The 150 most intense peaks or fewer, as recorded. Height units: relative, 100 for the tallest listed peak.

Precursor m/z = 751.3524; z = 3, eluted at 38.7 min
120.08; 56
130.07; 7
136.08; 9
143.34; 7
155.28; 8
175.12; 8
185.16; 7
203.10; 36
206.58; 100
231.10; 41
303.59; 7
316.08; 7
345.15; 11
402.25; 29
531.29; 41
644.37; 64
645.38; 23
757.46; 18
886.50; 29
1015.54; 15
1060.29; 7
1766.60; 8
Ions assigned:
y1 +R 175.12
y3 +IN 402.25
y4 +E 531.29
y5 +I 644.37
y6 +I 757.46
y7 +E 886.50
y8 +E 1015.54
b2 +TE 231.10
a2 203.10
immonium F 120.08
y5 isotope 645.38
Top hit: TENPEKM(ox)DEFEEIIEINR
Confidence: 0.99
Mods: oxidation on M7 | Formula: C95H150N24O37S | Backbone bonds with an ion: 8 of 17 | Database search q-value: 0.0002 | Measured neutral mass: 2251.035 Da | Residues the ladder does not order: T1-E2, N3-F10, I16-N17

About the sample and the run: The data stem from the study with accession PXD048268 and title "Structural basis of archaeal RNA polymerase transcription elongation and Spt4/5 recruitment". The specimen is from Pyrococcus furiosus. Cleavage enzyme: trypsin. Instrument: Q Exactive HF.